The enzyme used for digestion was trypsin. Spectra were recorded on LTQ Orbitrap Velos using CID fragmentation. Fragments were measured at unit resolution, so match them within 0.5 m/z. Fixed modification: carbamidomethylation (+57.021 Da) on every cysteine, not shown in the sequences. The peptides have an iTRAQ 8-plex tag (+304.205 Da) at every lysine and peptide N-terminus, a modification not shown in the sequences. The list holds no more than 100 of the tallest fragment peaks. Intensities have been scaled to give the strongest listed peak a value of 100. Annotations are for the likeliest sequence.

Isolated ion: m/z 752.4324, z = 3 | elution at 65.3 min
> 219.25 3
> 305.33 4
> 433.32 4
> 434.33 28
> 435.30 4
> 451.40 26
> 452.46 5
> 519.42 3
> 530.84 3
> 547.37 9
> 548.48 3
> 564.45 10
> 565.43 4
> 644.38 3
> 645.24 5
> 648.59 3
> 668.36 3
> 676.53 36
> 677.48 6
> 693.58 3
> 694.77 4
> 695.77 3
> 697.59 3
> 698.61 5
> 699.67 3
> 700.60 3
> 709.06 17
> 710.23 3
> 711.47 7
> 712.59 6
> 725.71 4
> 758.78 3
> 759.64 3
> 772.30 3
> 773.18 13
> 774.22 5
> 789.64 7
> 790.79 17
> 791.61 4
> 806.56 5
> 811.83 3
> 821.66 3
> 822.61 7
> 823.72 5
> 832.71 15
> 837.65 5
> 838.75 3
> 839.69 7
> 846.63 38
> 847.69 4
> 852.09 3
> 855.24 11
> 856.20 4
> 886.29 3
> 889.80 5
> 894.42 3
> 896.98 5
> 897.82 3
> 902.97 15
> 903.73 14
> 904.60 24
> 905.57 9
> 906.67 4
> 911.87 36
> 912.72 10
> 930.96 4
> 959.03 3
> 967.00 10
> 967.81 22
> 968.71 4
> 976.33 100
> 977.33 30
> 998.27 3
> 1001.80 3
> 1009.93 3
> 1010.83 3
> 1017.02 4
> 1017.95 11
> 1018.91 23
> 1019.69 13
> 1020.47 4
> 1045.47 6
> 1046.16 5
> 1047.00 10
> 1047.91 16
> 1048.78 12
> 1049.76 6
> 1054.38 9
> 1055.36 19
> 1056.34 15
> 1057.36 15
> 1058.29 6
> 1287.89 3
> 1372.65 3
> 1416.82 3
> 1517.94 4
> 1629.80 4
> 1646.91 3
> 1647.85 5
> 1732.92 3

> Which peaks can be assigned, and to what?
434.33 b1; 435.30 b1 13C; 451.40 y1; 452.46 y1 13C; 519.42 a2; 530.84 b6^2+; 547.37 b2; 548.48 b2 13C; 564.45 y2; 565.43 y2 13C; 676.53 b3 or y8^2+; 693.58 y3-H2O; 709.06 b9^2+; 711.47 y3; 773.18 b10^2+; 789.64 b4; 790.79 y10^2+; 821.66 y4-H2O; 822.61 y4-NH3; 839.69 y4; 846.63 b11^2+; 855.24 y11^2+; 904.60 b5; 905.57 b5 13C; 911.87 y12^2+; 1287.89 b8; 1416.82 b9

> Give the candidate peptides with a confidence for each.
EIEIDRLNEQFIK
Match confidence: 99%

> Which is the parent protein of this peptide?
A-kinase anchoring protein 9 (Akap9, A0A0G2K548, Rattus norvegicus), residues 2256 to 2268.

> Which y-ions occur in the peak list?
y1, y2, y3, y4, y10, y11 and y12.